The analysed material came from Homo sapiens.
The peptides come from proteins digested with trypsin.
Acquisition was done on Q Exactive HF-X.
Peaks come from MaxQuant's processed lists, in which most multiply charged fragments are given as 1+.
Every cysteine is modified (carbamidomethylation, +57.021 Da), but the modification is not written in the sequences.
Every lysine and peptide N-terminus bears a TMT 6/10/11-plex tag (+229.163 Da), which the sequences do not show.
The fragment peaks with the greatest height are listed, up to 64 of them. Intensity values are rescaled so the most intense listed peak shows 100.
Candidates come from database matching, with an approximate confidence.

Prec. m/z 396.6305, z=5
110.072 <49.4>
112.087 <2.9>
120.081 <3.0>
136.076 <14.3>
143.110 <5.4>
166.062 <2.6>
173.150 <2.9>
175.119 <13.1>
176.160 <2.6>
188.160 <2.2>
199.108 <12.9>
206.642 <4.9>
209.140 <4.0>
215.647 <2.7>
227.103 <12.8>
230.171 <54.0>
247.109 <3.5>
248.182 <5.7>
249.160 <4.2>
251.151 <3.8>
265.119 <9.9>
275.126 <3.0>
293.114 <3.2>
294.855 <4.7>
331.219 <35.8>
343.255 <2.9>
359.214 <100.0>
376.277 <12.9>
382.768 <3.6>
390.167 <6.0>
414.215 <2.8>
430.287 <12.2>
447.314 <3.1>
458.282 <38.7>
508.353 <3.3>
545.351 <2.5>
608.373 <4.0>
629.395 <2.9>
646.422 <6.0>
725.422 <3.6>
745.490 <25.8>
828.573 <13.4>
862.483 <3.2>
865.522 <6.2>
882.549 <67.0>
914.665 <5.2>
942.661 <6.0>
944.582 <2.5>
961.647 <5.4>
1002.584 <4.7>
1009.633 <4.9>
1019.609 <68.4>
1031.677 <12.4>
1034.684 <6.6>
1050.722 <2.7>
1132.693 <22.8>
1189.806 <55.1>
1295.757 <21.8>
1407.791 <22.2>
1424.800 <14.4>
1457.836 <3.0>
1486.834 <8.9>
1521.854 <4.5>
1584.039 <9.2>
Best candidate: EVPEYLHHVNKR (near certain)
Modified residues: only the fixed ones
Calculated monoisotopic mass: 1978.1154 Da
Precursor error: +0.3 ppm
Protein match: Cullin-4B (CUL4B, Q13620)
Taxon: Homo sapiens
Peaks accounted for: {"359.214": "b1", "1019.609": "y6", "882.549": "y5", "230.171": "tag ion", "110.072": "imm H", "458.282": "b2", "331.219": "a1", "745.490": "y4", "1132.693": "y7", "1295.757": "y8", "1424.800": "y9", "136.076": "imm Y", "175.119": "y1", "199.108": "internal PE-CO", "227.103": "internal PE", "430.287": "a2", "265.119": "internal EY-CO", "865.522": "y5-NH3", "646.422": "y3", "390.167": "internal PEY", "294.855": "y5+++", "1002.584": "y6-NH3", "1521.854": "y10", "251.151": "internal LH", "293.114": "internal EY", "275.126": "internal HH", "112.087": "imm R-NH3", "629.395": "y3-NH3", "414.215": "internal YLH"}